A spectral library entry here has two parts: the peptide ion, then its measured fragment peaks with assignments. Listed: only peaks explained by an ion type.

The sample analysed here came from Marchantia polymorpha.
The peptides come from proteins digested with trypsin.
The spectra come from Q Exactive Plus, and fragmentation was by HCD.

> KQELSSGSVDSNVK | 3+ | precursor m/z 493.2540
117.066	4	int SG-CO
129.102	23	y1-H2O
130.086	6	y1-NH3
145.060	8	int SG
147.113	16	y1
159.112	24	int SV-CO
187.107	11	int SV
202.082	6	int SN
240.134	4	b2-NH3
246.180	10	y2
257.161	5	b2
258.107	4	int QE
317.109	12	int DSN
360.224	5	y3
371.194	5	int QEL
386.203	14	b3
394.202	6	y8-H2O++
416.175	10	int VDSN
447.256	29	y4
487.255	4	prec-H2O+++
499.287	16	b4
544.270	5	y5-H2O
545.259	4	y5-NH3
562.282	100	y5
568.309	8	b5-H2O
586.320	10	b5
655.339	4	b6-H2O
661.350	27	y6
666.319	10	b13++
730.372	12	b7
748.383	12	y7
787.390	5	y8-H2O
799.393	13	b8-H2O
805.403	13	y8
817.403	14	b8
874.424	5	y9-H2O
892.430	4	y9
Confidence: 0.99

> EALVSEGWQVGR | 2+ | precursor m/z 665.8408
102.055	7	a1
158.092	7	y1-NH3
159.091	22	imm W
173.092	11	a2
175.119	17	y1
183.076	6	b2-H2O
201.087	49	b2
232.140	21	y2
274.103	9	int SEG
284.197	14	int ALV
296.162	12	b3-H2O
314.170	37	b3
331.208	6	y3
459.269	8	y4
702.365	29	y6
831.413	29	y7
918.440	100	y8
1017.514	47	y9
Confidence: 0.99

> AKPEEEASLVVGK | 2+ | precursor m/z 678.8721
102.055	2	imm E
129.102	90	y1-H2O
130.086	5	y1-NH3
147.112	7	y1
183.113	2	b2-NH3
186.123	3	y2-H2O
199.107	9	int PE-CO
200.139	21	b2
204.134	20	y2
227.102	16	int PE
280.164	3	b3-NH3
303.201	14	y3
356.143	7	int PEE
402.270	4	y4
485.185	5	int PEEE
537.263	2	b5-H2O
556.225	6	int PEEEA
570.296	3	y11-H2O++
579.304	100	y11++
602.389	3	y6
643.250	3	int PEEEAS
643.348	8	y12++
673.425	4	y7
738.329	3	b7-NH3
931.507	14	y9
1060.540	8	y10
1157.601	50	y11
Confidence: 0.99

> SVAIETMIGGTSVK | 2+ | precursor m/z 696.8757
129.102	8	y1-H2O
147.112	15	y1
157.133	33	int AI-CO
159.112	82	a2
185.128	21	int AI
187.107	79	b2
243.133	6	int IE
258.144	100	b3
314.171	6	int AIE
333.211	9	y3
343.232	13	a4
371.230	11	b4
491.281	13	y5
548.303	52	y6
661.385	41	y7
714.352	6	b7-H2O
792.428	33	y8
875.463	6	y9-H2O
893.474	67	y9
1004.503	16	y10-H2O
1022.517	88	y10
1135.600	29	y11
1206.637	42	y12
Confidence: 0.99

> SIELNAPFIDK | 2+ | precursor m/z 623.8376
102.055	3	imm E
120.081	3	imm F
129.102	4	y1-H2O
130.086	3	y1-NH3
147.112	8	y1
173.128	100	a2
183.112	1	b2-H2O
186.087	1	int NA
201.123	46	b2
215.139	7	int IE-CO
217.133	3	int PF-CO
225.123	3	int IE-H2O
228.134	2	int LN
243.133	5	int IE
245.129	6	int PF
262.139	10	y2
299.171	1	int LNA
312.154	2	b3-H2O
316.163	2	int APF
330.165	20	b3
339.166	9	int ELN-H2O
357.177	2	int ELN
358.213	4	int PFI
375.223	8	y3
428.211	2	int ELNA
430.206	2	int NAPF
443.248	2	b4
473.239	8	int PFID
522.294	3	y4
601.334	2	y5-H2O
619.344	39	y5
628.331	1	b6
690.382	14	y6
787.401	3	y7-NH3
804.424	25	y7
917.508	20	y8
1028.539	5	y9-H2O
1046.549	33	y9
Confidence: 0.99

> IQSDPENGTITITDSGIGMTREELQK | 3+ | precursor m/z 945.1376
426.198	6	b4-H2O
444.207	17	b4
674.846	8	y12++
782.881	7	y14++
839.426	7	y15++
889.950	15	y16++
903.492	3	y7
939.132	5	prec-H2O+++
939.460	11	prec-NH3+++
997.013	6	y18++
1016.524	3	y8-H2O
1025.526	21	y19++
1074.038	4	y20-NH3++
1082.548	19	y20++
1091.548	10	y9
1138.550	3	b11-H2O
1147.073	6	y21++
1186.589	9	y22-H2O++
1187.085	15	y22-NH3++
1195.596	100	y22++
1244.591	5	y23-NH3++
1253.111	10	y23++
1261.647	3	y11
1287.628	6	y24-H2O++
1296.628	51	y24++
1348.683	14	y12
1352.136	5	y25-NH3++
1463.728	4	y13
1564.762	11	y14
1778.884	8	y16
Confidence: 0.99